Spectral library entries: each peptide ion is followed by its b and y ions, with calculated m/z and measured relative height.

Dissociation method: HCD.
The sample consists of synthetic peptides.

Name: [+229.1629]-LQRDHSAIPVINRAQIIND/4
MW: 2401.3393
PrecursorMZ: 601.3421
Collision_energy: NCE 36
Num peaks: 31
134.0448 13 y1
248.0877 35 y2
314.2106 2 b3++
322.8488 1 b6+++
343.2543 2 b1
346.5278 1 b7+++
361.1718 3 y3
371.7241 17 b4++
384.2225 1 b8+++
440.2535 4 b5++
483.7696 7 b6++
519.2881 45 b7++
575.8301 75 b8++
577.3389 14 b13+++
601.0180 24 b14+++
624.3565 10 b9++
643.7042 100 b15+++
673.8907 16 b10++
681.3989 49 b16+++
719.0936 13 b17+++
730.4328 4 b11++
742.4409 4 b4
757.1078 6 b18+++
787.4542 3 b12++
901.0234 1 b14++
943.4955 4 y8
965.0526 12 b15++
1021.5947 4 b16++
1037.5690 2 b7
1056.5796 2 y9
1150.6531 5 b8

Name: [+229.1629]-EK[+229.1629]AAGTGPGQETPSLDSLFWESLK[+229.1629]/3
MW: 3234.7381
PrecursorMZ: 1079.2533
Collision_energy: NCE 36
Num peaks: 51
358.7390 3 b2++
359.2128 6 b1
376.2757 54 y1
394.2575 3 b3++
429.7761 5 b4++
458.2868 5 b5++
489.3598 25 y2
508.8107 10 b6++
537.3214 30 b7++
576.3918 70 y3
585.8478 6 b8++
614.3585 24 b9++
678.3878 69 b10++
705.4344 60 y4
716.4707 12 b2
733.9083 7 y10++
742.9091 100 b11++
777.4243 1 y11++
787.5078 17 b3
793.4329 77 b12++
825.9507 4 y12++
841.9594 3 b13++
858.5449 21 b4
876.4745 10 y13++
885.4753 14 b14++
891.5137 75 y5
915.5664 16 b5
942.0174 6 b15++
999.5308 24 b16++
1016.6141 26 b6
1038.5822 70 y6
1043.0469 14 b17++
1073.6355 37 b7
1082.0623 3 y17++
1099.5889 9 b18++
1151.6663 16 y7
1170.6884 1 b8
1173.1230 6 b19++
1227.7097 11 b9
1238.6982 31 y8
1330.6841 3 b21++
1353.7252 23 y9
1355.7683 14 b10
1430.7421 2 b23++
1466.8092 7 y10
1484.8109 17 b11
1553.8413 6 y11
1585.8586 15 b12
1650.8940 31 y12
1751.9418 4 y13
1880.9843 1 y14

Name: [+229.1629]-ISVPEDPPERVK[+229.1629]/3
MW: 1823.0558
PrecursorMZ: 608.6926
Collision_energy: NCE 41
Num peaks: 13
316.2263 5 y3++
343.2543 11 b1
376.2757 6 y1
429.2740 8 y5++
430.2863 26 b2
475.3441 6 y2
477.8003 100 y6++
529.3547 16 b3
648.3615 2 y9++
755.4501 3 b5
857.5406 4 y5
870.4770 18 b6
954.5934 6 y6

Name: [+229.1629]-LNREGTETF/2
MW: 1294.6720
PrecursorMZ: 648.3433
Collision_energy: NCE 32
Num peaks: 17
166.0863 28 y1
267.1339 37 y2
343.2543 13 b1
371.7241 19 b4++
400.2348 3 b5++
450.7587 13 b6++
457.2972 8 b2
515.2800 100 b7++
565.8038 65 b8++
613.3983 4 b3
683.2883 4 y6
742.4409 4 b4
799.4623 3 b5
900.5101 5 b6
953.4323 27 y8
1029.5526 19 b7
1130.6003 5 b8

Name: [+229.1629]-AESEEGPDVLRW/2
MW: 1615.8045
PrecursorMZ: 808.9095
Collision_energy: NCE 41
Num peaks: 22
205.0972 4 y1
301.2073 34 b1
361.1983 12 y2
430.2499 44 b2
474.2823 9 y3
517.2819 25 b3
573.3508 94 y4
646.3245 57 b4
688.3777 2 y5
706.8646 8 b11++
775.3671 58 b5
785.4304 15 y6
832.3886 49 b6
842.4519 43 y7
929.4413 2 b7
971.4945 13 y8
1044.4683 100 b8
1100.5371 5 y9
1143.5367 14 b9
1187.5691 17 y10
1256.6207 9 b10
1316.6117 8 y11

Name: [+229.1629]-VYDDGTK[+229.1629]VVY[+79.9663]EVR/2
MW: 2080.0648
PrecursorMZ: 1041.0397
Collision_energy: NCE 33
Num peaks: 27
175.1190 42 y1
274.1874 41 y2
329.2386 41 b1
403.2299 3 y3
492.3019 16 b2
607.3289 64 b3
646.2596 8 y4
680.3654 40 y9++
722.3558 100 b4
737.8788 31 y10++
745.3280 10 y5
779.3773 4 b5
795.3923 7 y11++
844.3964 12 y6
876.9240 14 y12++
880.4250 4 b6
904.4496 10 b11++
953.9838 18 b12++
1237.6829 9 b7
1336.7513 7 b8
1359.7235 56 y9
1435.8197 5 b9
1474.7504 24 y10
1589.7773 7 y11
1752.8407 11 y12
1807.8920 7 b11
1906.9603 8 b12

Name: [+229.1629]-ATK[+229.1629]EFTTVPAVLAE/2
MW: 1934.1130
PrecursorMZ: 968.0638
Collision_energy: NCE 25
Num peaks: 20
148.0604 1 y1
219.0975 4 y2
332.1816 4 y3
431.2500 2 y4
599.3399 35 y6
619.3633 10 b7++
668.8975 90 b8++
698.4083 2 y7
717.4238 3 b9++
752.9424 43 b10++
802.4766 100 b11++
859.0187 80 b12++
888.5555 2 b4
894.5372 55 b13++
1035.6239 1 b5
1136.6716 2 b6
1237.7192 5 b7
1336.7877 27 b8
1504.8776 2 b10
1603.9459 2 b11